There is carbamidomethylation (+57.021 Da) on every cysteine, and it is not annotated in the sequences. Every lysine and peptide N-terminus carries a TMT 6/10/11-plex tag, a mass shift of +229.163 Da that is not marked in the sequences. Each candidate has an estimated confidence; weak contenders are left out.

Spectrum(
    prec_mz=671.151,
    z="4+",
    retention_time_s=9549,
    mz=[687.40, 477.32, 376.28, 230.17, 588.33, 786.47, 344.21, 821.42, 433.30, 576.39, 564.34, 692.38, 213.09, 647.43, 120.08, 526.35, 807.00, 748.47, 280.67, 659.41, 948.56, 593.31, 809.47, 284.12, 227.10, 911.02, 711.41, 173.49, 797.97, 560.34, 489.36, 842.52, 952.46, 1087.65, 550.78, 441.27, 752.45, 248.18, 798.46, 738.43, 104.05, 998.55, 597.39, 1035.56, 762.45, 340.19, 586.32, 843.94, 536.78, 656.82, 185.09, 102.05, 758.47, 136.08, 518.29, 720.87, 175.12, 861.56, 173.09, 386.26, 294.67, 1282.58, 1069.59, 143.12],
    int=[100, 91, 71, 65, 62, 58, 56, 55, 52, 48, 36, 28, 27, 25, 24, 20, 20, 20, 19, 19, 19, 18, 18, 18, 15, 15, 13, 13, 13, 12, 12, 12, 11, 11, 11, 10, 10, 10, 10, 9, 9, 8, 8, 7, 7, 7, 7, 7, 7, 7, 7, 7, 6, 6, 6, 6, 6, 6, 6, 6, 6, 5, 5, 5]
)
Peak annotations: {"102.05": "immonium E", "120.08": "immonium F", "173.09": "internal TA", "185.09": "internal PD-CO", "213.09": "internal PD", "227.10": "internal PE", "230.17": "cleaved tag", "284.12": "internal PDA", "340.19": "internal PEI", "344.21": "b1", "376.28": "y1", "441.27": "b2", "477.32": "y2", "526.35": "internal APK", "560.34": "a3", "576.39": "y3", "588.33": "b3", "597.39": "internal APKA", "647.43": "y4", "659.41": "a4", "687.40": "b4", "738.43": "internal PDAPK", "748.47": "y5", "752.45": "internal PKAPE", "758.47": "y10(2+)", "762.45": "b10(2+)", "786.47": "b5", "797.97": "b11(2+)", "807.00": "y11(2+)", "809.47": "internal PDAPKA", "842.52": "y12(2+)", "861.56": "y6", "911.02": "b13(2+)", "948.56": "y14(2+)", "998.55": "b7", "1069.59": "b8", "1087.65": "y8"}
Potential peptides: {"NPFVVPDAPKAPEITAVTK": "99%"}
Chemical formula: C116[13C]12H208N25[15N]3O33; Monoisotopic mass: 2680.5772 Da; Intensity explained: 71%; Order not fixed by the main ion series: P6-D7, P12-E13
Probably mixed in: ESFVEMSSSSFMGK (3+, m/z 671.00): y2 433.30, y3 564.34, b3 593.31, b4 692.38, y4 711.41, b5 821.42, b6 952.46

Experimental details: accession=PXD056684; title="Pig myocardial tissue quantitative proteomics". organism=Sus scrofa domesticus. The sample: strain: Large White; material: myocardial tissue. Proteins were cut into peptides with trypsin. Instrument used: Orbitrap Fusion. Fragmentation used: HCD.